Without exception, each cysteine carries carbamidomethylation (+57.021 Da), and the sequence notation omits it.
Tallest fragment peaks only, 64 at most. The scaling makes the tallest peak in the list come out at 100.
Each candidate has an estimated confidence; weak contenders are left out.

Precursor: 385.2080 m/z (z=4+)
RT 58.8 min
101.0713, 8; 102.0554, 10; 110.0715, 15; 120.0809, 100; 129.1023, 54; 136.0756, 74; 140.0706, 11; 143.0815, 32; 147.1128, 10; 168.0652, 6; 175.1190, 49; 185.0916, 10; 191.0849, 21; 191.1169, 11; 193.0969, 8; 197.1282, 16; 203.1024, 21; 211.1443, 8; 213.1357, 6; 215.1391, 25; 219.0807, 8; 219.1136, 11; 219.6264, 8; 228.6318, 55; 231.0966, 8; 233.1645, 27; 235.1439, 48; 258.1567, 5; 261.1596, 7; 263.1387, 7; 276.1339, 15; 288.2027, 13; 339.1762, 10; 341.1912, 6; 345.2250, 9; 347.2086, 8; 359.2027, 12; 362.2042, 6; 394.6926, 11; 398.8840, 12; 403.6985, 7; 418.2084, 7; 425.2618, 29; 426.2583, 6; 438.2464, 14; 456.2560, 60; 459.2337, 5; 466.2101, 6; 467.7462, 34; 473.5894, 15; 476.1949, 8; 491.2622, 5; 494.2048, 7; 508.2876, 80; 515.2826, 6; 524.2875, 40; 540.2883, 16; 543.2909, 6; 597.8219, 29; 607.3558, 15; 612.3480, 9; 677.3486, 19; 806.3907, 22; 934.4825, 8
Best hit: TELFLKEHDHLR (very strong)
Mods: none | Molecular formula: C69H108N20O20 | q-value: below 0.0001 | Protein: Golgi SNAP receptor complex member 1 (Gosr1, O88630) | Location: 160-171 | Neutral mass: 1536.803 Da
Peaks accounted for: y_1+ at 175.1190 | y_2+ at 288.2027 | y_3+ at 425.2618 | y_3++ at 213.1357 | y_4+ at 540.2883 | y_5+ at 677.3486 | y_5++ at 339.1762 | y_6+ at 806.3907 | y_6++ at 403.6985 | y_7+ at 934.4825 | y_7++ at 467.7462 | y_8++ at 524.2875 | y_9++ at 597.8219 | y_9+++ at 398.8840 | b_2+ at 231.0966 | y_6-H2O++ at 394.6926 | y_7-NH3++ at 459.2337 | y_8-H2O++ at 515.2826 | a_2+ at 203.1024 | LKEH internal at 508.2876 | imm. E at 102.0554 | imm. H at 110.0715 | imm. F at 120.0809

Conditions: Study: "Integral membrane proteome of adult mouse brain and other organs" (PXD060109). The sample is from Mus musculus. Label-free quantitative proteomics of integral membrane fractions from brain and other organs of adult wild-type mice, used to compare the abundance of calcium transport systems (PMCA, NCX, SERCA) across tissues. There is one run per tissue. Sample details: genotype: wild type; material: intestine; extract: integral membrane fraction (carbonate-extracted); time: adult. Cleavage enzyme: trypsin.